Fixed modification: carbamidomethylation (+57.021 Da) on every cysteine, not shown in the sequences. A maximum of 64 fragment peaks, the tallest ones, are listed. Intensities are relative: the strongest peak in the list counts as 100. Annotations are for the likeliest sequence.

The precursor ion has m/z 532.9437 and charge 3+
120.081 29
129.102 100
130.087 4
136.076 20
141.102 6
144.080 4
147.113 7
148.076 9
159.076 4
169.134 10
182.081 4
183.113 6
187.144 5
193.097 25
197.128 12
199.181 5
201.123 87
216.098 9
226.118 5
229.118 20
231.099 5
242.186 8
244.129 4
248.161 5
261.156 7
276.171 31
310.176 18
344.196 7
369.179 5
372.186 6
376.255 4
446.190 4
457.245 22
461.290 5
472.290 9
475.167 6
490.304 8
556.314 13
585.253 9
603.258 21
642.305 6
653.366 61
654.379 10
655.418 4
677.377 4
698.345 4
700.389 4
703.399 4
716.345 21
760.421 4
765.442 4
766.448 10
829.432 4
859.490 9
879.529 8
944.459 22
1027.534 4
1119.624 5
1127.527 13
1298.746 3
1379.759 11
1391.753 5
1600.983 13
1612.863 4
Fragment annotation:
120.081,imm(F)
136.076,imm(Y)
182.081,y1
201.123,a2
229.118,b2
310.176,y2
344.196,PVF internal
457.245,y3
472.290,PVFK internal
475.167,TEED internal
556.314,y4
653.366,y5
700.389,b6
829.432,b7
944.459,b8
1127.527,y9
Assignment: DLIKTEEDPVFKY
ID confidence: 99%
Chemical formula: C74H113N15O24
Intensity explained: 42%
Protein: Uncharacterized protein (CAALFM_C202310WA, A0A1D8PGJ9)
Protein positions: 236-248

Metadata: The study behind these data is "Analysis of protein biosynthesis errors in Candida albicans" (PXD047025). The biological material was derived from Candida albicans. Recorded for this sample: strain: T0; genotype: wild type; material: cells; medium: YPD; time: exponential phase (OD 1.0-1.5). Digestion was done with trypsin. What were the spectra measured on? Q Exactive.